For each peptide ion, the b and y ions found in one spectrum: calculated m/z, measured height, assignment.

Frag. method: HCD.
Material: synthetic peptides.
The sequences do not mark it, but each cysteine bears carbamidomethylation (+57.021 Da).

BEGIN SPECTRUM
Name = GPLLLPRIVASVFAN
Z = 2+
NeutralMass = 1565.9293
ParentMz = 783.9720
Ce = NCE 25
mz | RA | Ion
133.061 | 49 | y1
155.081 | 15 | b2
204.098 | 65 | y2
268.166 | 39 | b3
351.166 | 63 | y3
381.250 | 39 | b4
450.235 | 8 | y4
480.324 | 6 | b9^2+
494.334 | 51 | b5
515.842 | 11 | b10^2+
537.267 | 9 | y5
559.358 | 35 | b11^2+
591.386 | 7 | b6
608.304 | 8 | y6
608.892 | 30 | b12^2+
682.427 | 27 | b13^2+
707.372 | 2 | y7
717.945 | 15 | b14^2+
747.488 | 2 | b7
860.572 | 6 | b8
959.640 | 27 | b9
976.557 | 1 | y9
1030.677 | 26 | b10
1073.610 | 72 | y10
1117.709 | 31 | b11
1186.694 | 21 | y11
1216.778 | 100 | b12
1299.778 | 8 | y12
1363.846 | 42 | b13
1412.862 | 1 | y13
1434.883 | 9 | b14
END SPECTRUM

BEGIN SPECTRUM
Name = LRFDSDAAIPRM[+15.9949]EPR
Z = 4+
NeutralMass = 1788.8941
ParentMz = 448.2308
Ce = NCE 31
mz | RA | Ion
175.119 | 16 | y1
266.648 | 7 | b4^2+
267.806 | 4 | y6^3+
270.192 | 13 | b2
272.172 | 97 | y2
305.501 | 1 | y7^3+
310.164 | 6 | b5^2+
352.679 | 1 | y5^2+
367.677 | 7 | b6^2+
401.214 | 100 | y3
403.196 | 3 | b7^2+
417.261 | 4 | b3
457.747 | 41 | y7^2+
493.266 | 86 | y8^2+
528.785 | 54 | y9^2+
532.288 | 39 | b4
586.298 | 18 | y10^2+
619.320 | 18 | b5
629.814 | 3 | y11^2+
734.347 | 49 | b6
805.384 | 15 | b7
876.421 | 15 | b8
END SPECTRUM

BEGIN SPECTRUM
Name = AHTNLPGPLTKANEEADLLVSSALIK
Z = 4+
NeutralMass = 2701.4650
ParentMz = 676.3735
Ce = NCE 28
mz | RA | Ion
147.113 | 7 | y1
209.103 | 9 | b2
260.197 | 7 | y2
310.151 | 3 | b3
346.180 | 3 | b7^2+
359.229 | 3 | y7^2+
373.281 | 3 | y3
394.706 | 2 | b8^2+
415.771 | 3 | y8^2+
424.194 | 5 | b4
444.318 | 4 | y4
451.248 | 2 | b9^2+
501.772 | 1 | b10^2+
525.271 | 2 | b15^3+
531.350 | 14 | y5
537.278 | 43 | b5
548.950 | 3 | b16^3+
587.292 | 6 | b17^3+
618.382 | 70 | y6
624.987 | 3 | b18^3+
634.331 | 2 | b6
658.359 | 6 | b13^2+
691.352 | 14 | b7
717.451 | 92 | y7
722.881 | 10 | b14^2+
751.409 | 3 | y14^2+
787.402 | 13 | b15^2+
788.405 | 6 | b8
822.921 | 8 | b16^2+
830.535 | 37 | y8
880.434 | 100 | b17^2+
901.489 | 7 | b9
936.976 | 43 | b18^2+
943.619 | 3 | y9
993.518 | 15 | b19^2+
1002.537 | 3 | b10
1035.078 | 1 | y20^2+
1058.646 | 4 | y10
END SPECTRUM

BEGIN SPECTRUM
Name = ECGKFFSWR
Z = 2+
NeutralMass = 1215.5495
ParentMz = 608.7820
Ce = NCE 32
mz | RA | Ion
175.119 | 35 | y1
290.081 | 10 | b2
347.102 | 3 | b3
361.198 | 9 | y2
435.735 | 9 | y6^2+
448.230 | 34 | y3
464.245 | 8 | y7^2+
544.261 | 31 | y8^2+
595.299 | 62 | y4
622.265 | 6 | b5
742.367 | 100 | y5
769.334 | 2 | b6
870.462 | 12 | y6
927.484 | 51 | y7
END SPECTRUM

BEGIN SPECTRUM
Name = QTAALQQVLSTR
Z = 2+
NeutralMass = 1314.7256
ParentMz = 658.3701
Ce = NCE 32
mz | RA | Ion
175.119 | 23 | y1
230.114 | 30 | b2
276.167 | 10 | y2
301.151 | 14 | b3
363.199 | 50 | y3
372.188 | 16 | b4
416.238 | 3 | y7^2+
472.780 | 3 | y8^2+
476.283 | 47 | y4
485.272 | 6 | b5
575.351 | 38 | y5
613.330 | 3 | b6
703.410 | 70 | y6
831.468 | 100 | y7
944.552 | 60 | y8
1015.589 | 45 | y9
1086.627 | 68 | y10
1187.674 | 11 | y11
END SPECTRUM

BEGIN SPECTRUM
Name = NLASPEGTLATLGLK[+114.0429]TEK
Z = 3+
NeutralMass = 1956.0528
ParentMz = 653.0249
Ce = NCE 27
mz | RA | Ion
147.113 | 4 | y1
228.134 | 48 | b2
276.155 | 2 | y2
299.171 | 22 | b3
377.203 | 9 | y3
386.203 | 9 | b4
395.227 | 2 | y6^2+
451.769 | 3 | y7^2+
502.293 | 2 | y8^2+
619.341 | 10 | y4
673.388 | 2 | y12^2+
732.425 | 8 | y5
737.909 | 2 | y13^2+
770.368 | 4 | b8
786.436 | 100 | y14^2+
789.446 | 51 | y6
829.952 | 46 | y15^2+
865.470 | 34 | y16^2+
883.452 | 2 | b9
902.531 | 17 | y7
922.012 | 1 | y17^2+
954.489 | 2 | b10
1003.578 | 28 | y8
1055.537 | 2 | b11
1074.615 | 26 | y9
1187.699 | 10 | y10
1288.747 | 3 | y11
1345.769 | 7 | y12
1474.811 | 2 | y13
1571.864 | 1 | y14
END SPECTRUM

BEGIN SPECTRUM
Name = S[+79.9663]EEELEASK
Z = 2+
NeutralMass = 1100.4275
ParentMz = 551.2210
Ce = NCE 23
mz | RA | Ion
147.113 | 15 | y1
234.145 | 27 | y2
297.048 | 15 | b2
305.182 | 45 | y3
403.201 | 13 | y7^2+
426.091 | 17 | b3
434.225 | 58 | y4
467.722 | 2 | y8^2+
547.309 | 67 | y5
555.133 | 11 | b4
668.217 | 4 | b5
676.351 | 100 | y6
797.260 | 3 | b6
805.394 | 86 | y7
868.297 | 2 | b7
934.436 | 10 | y8
END SPECTRUM

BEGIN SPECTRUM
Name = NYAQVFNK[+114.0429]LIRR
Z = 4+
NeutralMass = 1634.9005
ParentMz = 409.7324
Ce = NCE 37
mz | RA | Ion
175.119 | 60 | y1
278.114 | 38 | b2
279.198 | 12 | y4^2+
331.220 | 9 | y2
349.151 | 20 | b3
400.267 | 34 | y5^2+
457.288 | 81 | y6^2+
530.822 | 100 | y7^2+
557.388 | 10 | y4
580.357 | 63 | y8^2+
644.386 | 19 | y9^2+
679.904 | 11 | y10^2+
END SPECTRUM

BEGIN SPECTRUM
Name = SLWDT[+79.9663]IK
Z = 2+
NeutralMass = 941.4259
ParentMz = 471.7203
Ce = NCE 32
mz | RA | Ion
147.113 | 29 | y1
201.123 | 75 | b2
260.197 | 35 | y2
371.662 | 3 | y5^2+
387.203 | 2 | b3
556.238 | 19 | y4
742.317 | 100 | y5
855.401 | 4 | y6
END SPECTRUM